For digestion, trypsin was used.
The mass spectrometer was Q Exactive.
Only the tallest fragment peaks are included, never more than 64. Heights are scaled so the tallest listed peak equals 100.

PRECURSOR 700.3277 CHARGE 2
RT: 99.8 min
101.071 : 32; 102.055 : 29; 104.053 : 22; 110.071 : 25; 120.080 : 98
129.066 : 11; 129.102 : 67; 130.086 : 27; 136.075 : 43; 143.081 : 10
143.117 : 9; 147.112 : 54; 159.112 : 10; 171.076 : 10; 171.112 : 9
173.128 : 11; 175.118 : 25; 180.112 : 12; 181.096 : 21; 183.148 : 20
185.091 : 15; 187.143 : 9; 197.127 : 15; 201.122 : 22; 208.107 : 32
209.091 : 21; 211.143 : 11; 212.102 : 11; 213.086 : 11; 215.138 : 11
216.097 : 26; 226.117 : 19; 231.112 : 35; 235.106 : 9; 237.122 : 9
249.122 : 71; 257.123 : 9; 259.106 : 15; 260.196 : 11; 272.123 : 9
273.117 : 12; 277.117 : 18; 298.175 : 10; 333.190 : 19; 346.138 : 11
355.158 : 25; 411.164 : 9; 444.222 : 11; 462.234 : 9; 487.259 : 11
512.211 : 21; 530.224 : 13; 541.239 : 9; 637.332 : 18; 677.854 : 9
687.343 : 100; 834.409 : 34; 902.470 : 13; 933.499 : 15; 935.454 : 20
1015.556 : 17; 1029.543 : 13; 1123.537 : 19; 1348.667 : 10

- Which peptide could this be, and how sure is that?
  1) EFSTTFPQEWK	almost certain, 99%

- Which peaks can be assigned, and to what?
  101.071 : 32 Q immonium; 102.055 : 29 a1; 104.053 : 22 n/a; 110.071 : 25 n/a; 120.080 : 98 F immonium
129.066 : 11 n/a; 129.102 : 67 y1-H2O; 130.086 : 27 y1-NH3; 136.075 : 43 n/a; 143.081 : 10 n/a
143.117 : 9 n/a; 147.112 : 54 y1; 159.112 : 10 n/a; 171.076 : 10 n/a; 171.112 : 9 n/a
173.128 : 11 n/a; 175.118 : 25 n/a; 180.112 : 12 n/a; 181.096 : 21 n/a; 183.148 : 20 n/a
185.091 : 15 n/a; 187.143 : 9 n/a; 197.127 : 15 n/a; 201.122 : 22 n/a; 208.107 : 32 n/a
209.091 : 21 n/a; 211.143 : 11 n/a; 212.102 : 11 n/a; 213.086 : 11 n/a; 215.138 : 11 n/a
216.097 : 26 n/a; 226.117 : 19 n/a; 231.112 : 35 n/a; 235.106 : 9 n/a; 237.122 : 9 n/a
249.122 : 71 a2; 257.123 : 9 n/a; 259.106 : 15 b2-H2O; 260.196 : 11 n/a; 272.123 : 9 n/a
273.117 : 12 n/a; 277.117 : 18 b2; 298.175 : 10 n/a; 333.190 : 19 y2; 346.138 : 11 b3-H2O
355.158 : 25 PQE internal; 411.164 : 9 n/a; 444.222 : 11 y3-H2O; 462.234 : 9 y3; 487.259 : 11 n/a
512.211 : 21 n/a; 530.224 : 13 n/a; 541.239 : 9 PQEW internal; 637.332 : 18 n/a; 677.854 : 9 n/a
687.343 : 100 y5; 834.409 : 34 y6; 902.470 : 13 n/a; 933.499 : 15 n/a; 935.454 : 20 y7
1015.556 : 17 n/a; 1029.543 : 13 n/a; 1123.537 : 19 y9; 1348.667 : 10 n/a